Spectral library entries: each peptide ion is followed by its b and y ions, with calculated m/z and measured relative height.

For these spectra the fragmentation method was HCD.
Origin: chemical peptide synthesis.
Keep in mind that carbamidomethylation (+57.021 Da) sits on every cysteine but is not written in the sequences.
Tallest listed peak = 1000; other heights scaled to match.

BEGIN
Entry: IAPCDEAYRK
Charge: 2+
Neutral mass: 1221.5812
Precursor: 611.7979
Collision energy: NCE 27
mass RelativeIntensity ion
185.128 40 b2
519.737 1000 y8^2+
555.256 90 y9^2+
666.357 20 y5
781.384 20 y6
941.415 20 y7
1038.467 90 y8
END

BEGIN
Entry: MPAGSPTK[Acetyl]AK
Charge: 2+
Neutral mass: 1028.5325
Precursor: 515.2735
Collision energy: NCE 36
mass RelativeIntensity ion
147.113 70 y1
218.150 70 y2
229.101 100 b2
293.682 50 y5^2+
300.138 200 b3
357.159 30 b4
388.255 170 y3
444.191 30 b5
449.753 530 y9^2+
489.303 70 y4
586.356 760 y5
673.388 170 y6
730.409 860 y7
801.446 1000 y8
898.499 380 y9
END

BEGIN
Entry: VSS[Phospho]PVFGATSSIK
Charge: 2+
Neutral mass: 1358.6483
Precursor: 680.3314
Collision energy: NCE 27
mass RelativeIntensity ion
147.113 90 y1
187.108 60 b2
260.197 30 y2
347.229 10 y3
354.106 180 b3
405.721 10 y8^2+
451.159 20 b4
503.782 230 y10^2+
535.309 90 y5
550.227 90 b5
606.346 60 y6
663.367 520 y7
697.296 30 b6
810.436 1000 y8
909.504 100 y9
1006.557 410 y10
1100.466 10 b11
1173.555 40 y11
1260.587 30 y12
END

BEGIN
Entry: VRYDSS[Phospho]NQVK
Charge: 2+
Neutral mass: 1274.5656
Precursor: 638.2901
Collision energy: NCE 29
mass RelativeIntensity ion
147.113 1000 y1
246.181 590 y2
256.177 170 b2
488.283 360 y4
515.703 80 b8^2+
534.267 890 b4
621.299 100 b5
742.313 100 y6
1030.399 590 b8
1129.467 410 b9
END